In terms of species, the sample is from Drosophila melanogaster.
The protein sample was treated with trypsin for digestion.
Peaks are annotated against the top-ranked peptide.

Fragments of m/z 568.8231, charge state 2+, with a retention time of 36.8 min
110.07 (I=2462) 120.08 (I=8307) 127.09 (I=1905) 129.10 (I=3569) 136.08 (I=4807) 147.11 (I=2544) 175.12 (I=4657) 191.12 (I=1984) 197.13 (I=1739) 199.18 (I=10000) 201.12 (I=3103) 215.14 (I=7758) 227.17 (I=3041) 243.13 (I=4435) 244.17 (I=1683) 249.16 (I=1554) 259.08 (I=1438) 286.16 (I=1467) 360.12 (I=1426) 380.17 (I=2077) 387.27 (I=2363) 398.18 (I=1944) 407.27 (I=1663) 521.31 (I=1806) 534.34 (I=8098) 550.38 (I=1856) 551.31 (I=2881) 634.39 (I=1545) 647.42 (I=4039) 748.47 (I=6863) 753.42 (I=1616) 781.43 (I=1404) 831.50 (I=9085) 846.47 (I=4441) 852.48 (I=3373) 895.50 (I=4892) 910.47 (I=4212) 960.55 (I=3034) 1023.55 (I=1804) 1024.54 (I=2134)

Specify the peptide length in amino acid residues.
Residues: 9.

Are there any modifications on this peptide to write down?
Yes, the peptide has oxidation on M4.

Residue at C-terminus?
Lysine (K)

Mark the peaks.
a2 (199.18); imm(F) (120.08); y7-64 (846.47); y7 (910.47); y1-18 (129.10); b2 (227.17); y1 (147.11); y8 13C (1024.54); y4 (521.31); y8 (1023.55); y3 (407.27); y5 (634.39); y6 (781.43)

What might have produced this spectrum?
IIEM(ox)INFLK (confidence 0.99)

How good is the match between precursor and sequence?
Expected m/z 568.8228; deviation +0.5 ppm.